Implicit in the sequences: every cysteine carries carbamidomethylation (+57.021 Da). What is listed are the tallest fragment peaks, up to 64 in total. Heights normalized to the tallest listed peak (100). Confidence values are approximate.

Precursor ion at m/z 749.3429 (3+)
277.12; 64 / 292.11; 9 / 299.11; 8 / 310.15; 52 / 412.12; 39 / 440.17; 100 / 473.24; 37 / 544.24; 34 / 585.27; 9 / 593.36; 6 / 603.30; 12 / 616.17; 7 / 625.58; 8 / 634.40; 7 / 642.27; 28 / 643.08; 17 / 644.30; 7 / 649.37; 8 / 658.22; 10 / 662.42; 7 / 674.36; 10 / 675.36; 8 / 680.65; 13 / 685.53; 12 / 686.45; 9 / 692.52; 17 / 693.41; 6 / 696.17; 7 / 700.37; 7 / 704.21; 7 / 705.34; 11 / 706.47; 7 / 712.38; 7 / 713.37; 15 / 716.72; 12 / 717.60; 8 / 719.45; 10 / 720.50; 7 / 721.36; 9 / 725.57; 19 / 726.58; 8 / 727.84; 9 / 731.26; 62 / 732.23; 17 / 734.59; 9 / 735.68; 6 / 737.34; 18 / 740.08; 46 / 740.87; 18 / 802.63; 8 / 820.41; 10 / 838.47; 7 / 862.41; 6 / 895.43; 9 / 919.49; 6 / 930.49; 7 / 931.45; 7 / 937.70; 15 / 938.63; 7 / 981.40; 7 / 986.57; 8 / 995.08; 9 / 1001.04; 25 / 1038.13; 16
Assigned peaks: 585.27 -> y5; 862.41 -> y7 +YN; 838.47 -> y15++; 895.43 -> y16++ +N; 995.08 -> y18++ +QA; 1001.04 -> b18++; 440.17 -> b4-NH3; 642.27 -> b6 or y11++
Ranking:
1. PCQANASFSPPNIYNHSDAR: 99%
Monoisotopic mass: 2244.9971 Da; Matched intensity: 19%; Bonds covered: 6 of 19; Termini: one end was not made by the enzyme; Residues the ladder does not order: P1-C2, Q3-A4, A6-I13, Y14-N15, H16-D18, A19-R20

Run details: Recorded for this sample: run type: standard; material: synthetic tryptic peptide pool. Spectra were acquired by CID fragmentation; the instrument was Orbitrap Fusion ETD. The fragment scans are low resolution (about ±0.5 m/z). Material: synthetic peptides.